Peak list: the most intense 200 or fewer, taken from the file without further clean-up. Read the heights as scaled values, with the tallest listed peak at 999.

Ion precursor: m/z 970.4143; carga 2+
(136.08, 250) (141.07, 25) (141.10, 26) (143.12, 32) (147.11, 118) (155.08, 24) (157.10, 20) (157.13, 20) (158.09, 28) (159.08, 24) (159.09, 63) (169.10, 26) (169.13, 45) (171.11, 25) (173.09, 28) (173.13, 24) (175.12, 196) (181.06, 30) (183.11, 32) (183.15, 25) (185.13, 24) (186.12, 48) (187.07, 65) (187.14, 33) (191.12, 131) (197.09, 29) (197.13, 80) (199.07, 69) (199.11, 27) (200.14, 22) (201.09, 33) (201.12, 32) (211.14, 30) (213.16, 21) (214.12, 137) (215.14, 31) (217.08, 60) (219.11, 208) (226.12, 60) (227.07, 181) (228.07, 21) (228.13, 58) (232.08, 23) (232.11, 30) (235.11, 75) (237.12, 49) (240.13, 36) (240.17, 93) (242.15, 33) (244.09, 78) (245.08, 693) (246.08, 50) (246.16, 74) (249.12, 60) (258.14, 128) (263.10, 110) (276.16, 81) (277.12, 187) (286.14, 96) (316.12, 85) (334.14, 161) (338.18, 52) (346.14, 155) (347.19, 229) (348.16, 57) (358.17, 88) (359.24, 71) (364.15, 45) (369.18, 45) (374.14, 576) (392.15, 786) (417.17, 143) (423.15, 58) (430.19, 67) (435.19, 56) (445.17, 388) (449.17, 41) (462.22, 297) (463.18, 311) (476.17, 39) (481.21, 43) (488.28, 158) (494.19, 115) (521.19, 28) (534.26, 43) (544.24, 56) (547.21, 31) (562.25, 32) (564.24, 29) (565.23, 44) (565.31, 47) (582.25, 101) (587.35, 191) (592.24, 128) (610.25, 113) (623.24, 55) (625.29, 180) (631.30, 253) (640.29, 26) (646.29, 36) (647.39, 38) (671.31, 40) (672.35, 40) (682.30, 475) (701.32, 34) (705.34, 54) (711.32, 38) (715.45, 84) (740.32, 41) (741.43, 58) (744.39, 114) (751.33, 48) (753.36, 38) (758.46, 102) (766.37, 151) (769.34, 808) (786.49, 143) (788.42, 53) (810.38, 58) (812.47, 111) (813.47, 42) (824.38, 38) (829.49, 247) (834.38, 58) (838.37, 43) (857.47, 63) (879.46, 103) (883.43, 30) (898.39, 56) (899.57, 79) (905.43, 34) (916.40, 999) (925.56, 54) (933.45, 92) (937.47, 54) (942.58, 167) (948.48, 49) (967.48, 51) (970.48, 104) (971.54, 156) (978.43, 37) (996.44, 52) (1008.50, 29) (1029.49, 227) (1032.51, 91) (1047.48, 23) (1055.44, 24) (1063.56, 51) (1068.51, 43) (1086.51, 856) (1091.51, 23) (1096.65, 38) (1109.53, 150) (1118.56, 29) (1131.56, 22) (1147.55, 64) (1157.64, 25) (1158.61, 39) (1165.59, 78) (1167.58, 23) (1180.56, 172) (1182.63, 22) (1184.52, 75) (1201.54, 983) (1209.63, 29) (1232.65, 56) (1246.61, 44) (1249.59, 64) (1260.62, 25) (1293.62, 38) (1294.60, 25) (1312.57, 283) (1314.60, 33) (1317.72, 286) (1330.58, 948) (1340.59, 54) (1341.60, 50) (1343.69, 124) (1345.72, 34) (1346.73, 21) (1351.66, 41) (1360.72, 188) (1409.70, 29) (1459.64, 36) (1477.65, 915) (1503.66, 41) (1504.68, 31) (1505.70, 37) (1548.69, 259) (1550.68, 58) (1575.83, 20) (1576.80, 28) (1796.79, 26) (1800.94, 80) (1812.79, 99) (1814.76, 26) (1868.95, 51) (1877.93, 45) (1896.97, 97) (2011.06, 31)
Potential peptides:
1) EDFAFEDGLFSGYDAEK: 0.99
Theoretical neutral mass: 1938.8160 Da; Mass error: -1.0 ppm; Backbone bonds with an ion: 15 of 16; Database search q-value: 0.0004; Protein: Formate dehydrogenase-N subunit alpha (fdnG, A0A7H8UGN5); Protein positions: 314-330; Protein's organism: Enterobacter cloacae; Measured neutral mass: 1938.814 Da; Order not fixed by the main ion series: E1-D2
Fragment ions:
- 136.08: Imm-Y
- 143.12: int GL-CO
- 147.11: y1
- 159.08: int DA-CO
- 171.11: int GL
- 173.09: int AE-CO
- 187.07: int DA
- 191.12: int FA-CO
- 201.09: int AE
- 217.08: a2
- 219.11: int FA
- 227.07: b2-H2O
- 228.07: b2-H2O 13C
- 235.11: int FS
- 245.08: b2
- 246.08: b2 13C
- 249.12: int FE-CO
- 258.14: y2-H2O
- 263.10: int DF
- 276.16: y2
- 277.12: int FE
- 286.14: int DGL
- 316.12: int DAE
- 334.14: int DFA
- 347.19: y3
- 348.16: int AFE
- 364.15: a3
- 374.14: b3-H2O
- 392.15: b3
- 423.15: int SGYD
- 435.19: a4
- 445.17: b4-H2O
- 449.17: int FEDG
- 462.22: y4
- 463.18: b4
- 481.21: int DFAF
- 582.25: a5
- 592.24: b5-H2O
- 610.25: b5
- 625.29: y5
- 682.30: y6
- 751.33: y7-H2O
- 769.34: y7
- 898.39: y8-H2O
- 916.40: y8
- 1029.49: y9
- 1068.51: y10-H2O
- 1086.51: y10
- 1184.52: y11-NH3
- 1201.54: y11
- 1312.57: y12-H2O
- 1330.58: y12
- 1459.64: y13-H2O
- 1477.65: y13
- 1548.69: y14

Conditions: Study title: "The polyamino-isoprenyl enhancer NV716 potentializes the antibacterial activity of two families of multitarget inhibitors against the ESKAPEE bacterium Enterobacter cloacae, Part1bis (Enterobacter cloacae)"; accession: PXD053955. The sample comes from Enterobacter cloacae. Recorded for this sample: strain: ATCC 23355; material: cell lysate; extract: streptavidin enrichment of click-labelled proteins. Proteolytic enzyme: trypsin. Acquired on Q Exactive Plus. Processing: isotope clusters collapsed and converted to charge 1; other peaks left as measured.